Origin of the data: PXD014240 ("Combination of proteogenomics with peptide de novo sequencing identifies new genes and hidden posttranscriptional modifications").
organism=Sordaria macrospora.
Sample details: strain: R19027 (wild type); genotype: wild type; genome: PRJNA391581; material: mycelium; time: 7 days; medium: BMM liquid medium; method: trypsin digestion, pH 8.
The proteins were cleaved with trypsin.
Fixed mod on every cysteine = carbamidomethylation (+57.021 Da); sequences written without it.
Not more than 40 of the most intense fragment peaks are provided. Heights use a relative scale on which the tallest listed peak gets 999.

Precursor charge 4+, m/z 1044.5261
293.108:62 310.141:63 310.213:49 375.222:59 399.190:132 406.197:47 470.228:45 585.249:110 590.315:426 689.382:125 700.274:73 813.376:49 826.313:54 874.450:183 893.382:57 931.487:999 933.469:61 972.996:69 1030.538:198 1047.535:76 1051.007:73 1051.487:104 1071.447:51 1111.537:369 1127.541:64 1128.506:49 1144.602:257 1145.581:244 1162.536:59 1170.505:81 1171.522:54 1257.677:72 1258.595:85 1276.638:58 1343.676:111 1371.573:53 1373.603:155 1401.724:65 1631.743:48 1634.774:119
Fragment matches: 375.222 y_3, 590.315 y_5, 689.382 y_6, 874.450 y_8, 931.487 y_9, 1030.538 y_10, 1144.602 y_11, 1257.677 y_12, 1401.724 y_14, 1051.007 y_21(2+), 1634.774 b_15, 470.228 b_5-NH3, 972.996 b_18-NH3(2+), 399.190 PTEA internal, 406.197 YEL internal, 585.249 PTEAAD internal
Best candidate: LASQSVGVDEKEVYELLTIPTEAADDGSLNVGNAVTNDLK (confidence 90%)
Molecular formula: C179H292N46O68
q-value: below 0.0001
Source protein: Thioredoxin-like fold domain-containing protein (SMACR_05813, A0A8S8ZGF2)
Location: 135-174
Observed mass: 4174.075 Da
Residues whose order the peaks leave open: L1-E15, L16-I19, P20-D26, G27-S28, N33-A34, T36-N37, D38-K40